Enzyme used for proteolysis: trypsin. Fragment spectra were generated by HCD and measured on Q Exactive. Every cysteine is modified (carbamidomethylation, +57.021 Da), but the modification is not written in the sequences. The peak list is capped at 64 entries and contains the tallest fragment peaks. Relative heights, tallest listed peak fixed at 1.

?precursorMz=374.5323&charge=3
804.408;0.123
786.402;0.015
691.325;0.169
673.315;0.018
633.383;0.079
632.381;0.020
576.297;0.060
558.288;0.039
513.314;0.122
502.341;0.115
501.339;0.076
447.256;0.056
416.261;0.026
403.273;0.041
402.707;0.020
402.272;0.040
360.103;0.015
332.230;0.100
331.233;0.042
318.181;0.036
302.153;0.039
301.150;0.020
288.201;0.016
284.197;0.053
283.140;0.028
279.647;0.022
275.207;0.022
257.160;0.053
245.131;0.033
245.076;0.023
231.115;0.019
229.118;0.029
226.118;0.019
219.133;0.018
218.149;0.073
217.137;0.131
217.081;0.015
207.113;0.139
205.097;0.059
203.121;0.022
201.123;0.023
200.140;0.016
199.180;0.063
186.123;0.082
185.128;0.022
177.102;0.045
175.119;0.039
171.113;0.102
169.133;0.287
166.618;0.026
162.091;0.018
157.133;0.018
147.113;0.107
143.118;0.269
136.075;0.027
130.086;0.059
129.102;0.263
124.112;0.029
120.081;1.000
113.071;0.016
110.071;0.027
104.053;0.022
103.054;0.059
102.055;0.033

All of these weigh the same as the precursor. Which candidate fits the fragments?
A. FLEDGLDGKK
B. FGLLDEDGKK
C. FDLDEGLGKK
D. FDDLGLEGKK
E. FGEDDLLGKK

Choose B, FGLLDEDGKK. b and y ions matched in the spectrum: 5 for A, 11 for B, 5 for C, 4 for D and 5 for E.

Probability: 0.99
Peak annotations: 102.06: imm. E | 120.08: imm. F | 129.10: y1-H2O | 130.09: y1-NH3 | 143.12: int GL-CO | 147.11: y1 | 166.62: y3 2+ | 171.11: int GL | 177.10: a2 | 186.12: int GK | 201.12: int LD-CO | 205.10: b2 | 217.08: int DE-CO | 229.12: int LD | 245.08: int DE | 275.21: y2 | 279.65: y5-H2O 2+ | 284.20: int GLL | 301.15: int DGK | 318.18: b3 | 332.23: y3 | 360.10: int DED | 402.71: y7 2+ | 447.26: y4 | 558.29: y5-H2O | 576.30: y5 | 673.32: y6-H2O | 691.33: y6 | 786.40: y7-H2O | 804.41: y7
Likely interfering peptide: LMVALAK/2 at m/z 373.24, with 218.15: y2 | 245.13: b2 | 331.23: y3 | 402.27: y4 | 501.34: y5 | 632.38: y6